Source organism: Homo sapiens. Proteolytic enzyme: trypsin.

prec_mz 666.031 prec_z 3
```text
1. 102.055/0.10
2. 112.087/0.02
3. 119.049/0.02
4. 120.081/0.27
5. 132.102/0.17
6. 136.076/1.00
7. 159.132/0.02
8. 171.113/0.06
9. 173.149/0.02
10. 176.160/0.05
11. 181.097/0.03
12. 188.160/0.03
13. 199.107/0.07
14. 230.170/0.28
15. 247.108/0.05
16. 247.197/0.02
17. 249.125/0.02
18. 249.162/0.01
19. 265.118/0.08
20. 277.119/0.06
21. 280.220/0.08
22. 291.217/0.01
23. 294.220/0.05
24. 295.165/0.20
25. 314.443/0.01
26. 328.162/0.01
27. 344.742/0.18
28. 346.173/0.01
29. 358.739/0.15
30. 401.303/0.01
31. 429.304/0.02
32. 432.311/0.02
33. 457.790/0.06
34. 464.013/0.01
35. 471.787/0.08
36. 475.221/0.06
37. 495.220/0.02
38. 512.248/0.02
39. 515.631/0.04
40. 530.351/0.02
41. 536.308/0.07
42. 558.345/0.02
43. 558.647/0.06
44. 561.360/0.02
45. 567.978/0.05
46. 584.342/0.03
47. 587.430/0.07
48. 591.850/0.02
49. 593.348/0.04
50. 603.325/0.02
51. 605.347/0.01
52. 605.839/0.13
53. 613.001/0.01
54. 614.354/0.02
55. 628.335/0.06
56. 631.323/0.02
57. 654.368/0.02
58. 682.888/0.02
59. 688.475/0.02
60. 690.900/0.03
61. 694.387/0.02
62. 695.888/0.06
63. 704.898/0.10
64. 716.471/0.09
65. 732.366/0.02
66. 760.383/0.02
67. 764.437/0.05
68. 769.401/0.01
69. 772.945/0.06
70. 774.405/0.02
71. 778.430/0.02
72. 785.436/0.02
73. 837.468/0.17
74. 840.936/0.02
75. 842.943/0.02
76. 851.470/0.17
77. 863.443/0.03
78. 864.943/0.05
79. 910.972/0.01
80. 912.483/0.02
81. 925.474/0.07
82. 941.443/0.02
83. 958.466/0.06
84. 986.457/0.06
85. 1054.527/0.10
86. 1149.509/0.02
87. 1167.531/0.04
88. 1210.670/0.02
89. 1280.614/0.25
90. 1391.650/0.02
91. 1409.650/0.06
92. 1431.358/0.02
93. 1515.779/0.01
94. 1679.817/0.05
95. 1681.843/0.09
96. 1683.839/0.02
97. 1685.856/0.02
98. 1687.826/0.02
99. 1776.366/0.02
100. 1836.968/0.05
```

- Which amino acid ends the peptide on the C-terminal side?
  L/I, that is, leucine or isoleucine.

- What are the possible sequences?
  (+229.16)-K(+229.16)EPEERPTFEYL (confidence 99%)

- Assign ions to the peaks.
  imm(E): 102.055
imm(R-NH3): 112.087
imm(F): 120.081
y1: 132.102
imm(Y): 136.076
int PT-CO: 171.113
int PT-H2O: 181.097
int PT: 199.107
cleaved tag: 230.170
int TF: 249.125
int FE: 277.119
b1^2+: 294.220
y2: 295.165
b2^2+: 358.739
b4^2+: 471.787
int PTFE: 475.221
int PEER: 512.248
b5^2+: 536.308
b1: 587.430
b6-H2O^2+: 605.347
b6-NH3^2+: 605.839
b6^2+: 614.354
b7-NH3^2+: 654.368
a2: 688.475
b8-NH3^2+: 704.898
b2: 716.471
b9-NH3^2+: 778.430
b10-NH3^2+: 842.943
b10^2+: 851.470
y7: 925.474
y8: 1054.527
b6-NH3: 1210.670
y10: 1280.614
y11-H2O: 1391.650
y11: 1409.650

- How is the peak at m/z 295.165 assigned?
  Assignment for m/z 295.165: y2, i.e. the last 2 residues (YL), charge 1+.

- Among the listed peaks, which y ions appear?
  y1, y2, y7, y8, y10 and y11.

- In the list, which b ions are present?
  b1, b2, b4, b5, b6 and b10.